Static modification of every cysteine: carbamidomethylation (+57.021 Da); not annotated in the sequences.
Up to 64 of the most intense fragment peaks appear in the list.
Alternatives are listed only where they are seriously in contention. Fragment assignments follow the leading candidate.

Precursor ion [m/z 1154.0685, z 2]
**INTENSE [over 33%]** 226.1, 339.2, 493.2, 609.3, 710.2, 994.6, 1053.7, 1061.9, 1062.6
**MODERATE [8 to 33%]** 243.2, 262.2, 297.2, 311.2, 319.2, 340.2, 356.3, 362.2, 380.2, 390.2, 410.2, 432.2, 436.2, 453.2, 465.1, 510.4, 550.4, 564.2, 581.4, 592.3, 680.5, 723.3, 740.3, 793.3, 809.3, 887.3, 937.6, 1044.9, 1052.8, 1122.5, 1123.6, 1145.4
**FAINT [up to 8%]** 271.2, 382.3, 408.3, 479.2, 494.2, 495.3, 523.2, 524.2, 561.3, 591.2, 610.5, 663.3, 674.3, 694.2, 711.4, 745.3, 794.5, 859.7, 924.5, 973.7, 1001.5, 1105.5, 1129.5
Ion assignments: 262.2 y2 +DK, 432.2 y4 +GI, 561.3 y5 +E, 674.3 y6 +L, 745.3 y7 +A, 973.7 y18++, 362.2 b3 +VFD, 1145.4 precursor-H2O++
Proposed peptide: VFDVEEAGKTDEEIALEGIDK
Confidence: high
Modified residues: none
Chemical formula: C100H159N23O39
Calculated monoisotopic mass: 2306.1166 Da
Precursor error: +2.6 ppm
Explained intensity: 6%
From protein: Probable NADH-dependent butanol dehydrogenase 1 (yugJ, O05239)
Residues: 311-331
Stretches of unproven order: V1-D3, V4-I14, G18-I19, D20-K21

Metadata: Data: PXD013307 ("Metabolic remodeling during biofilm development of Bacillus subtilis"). The specimen is from Bacillus subtilis subsp. subtilis NCIB 3610 = ATCC 6051 = DSM 10. Protease for the digest: trypsin. Precursors were fragmented using HCD. Low-resolution MS/MS; allow 0.5 m/z on fragment masses.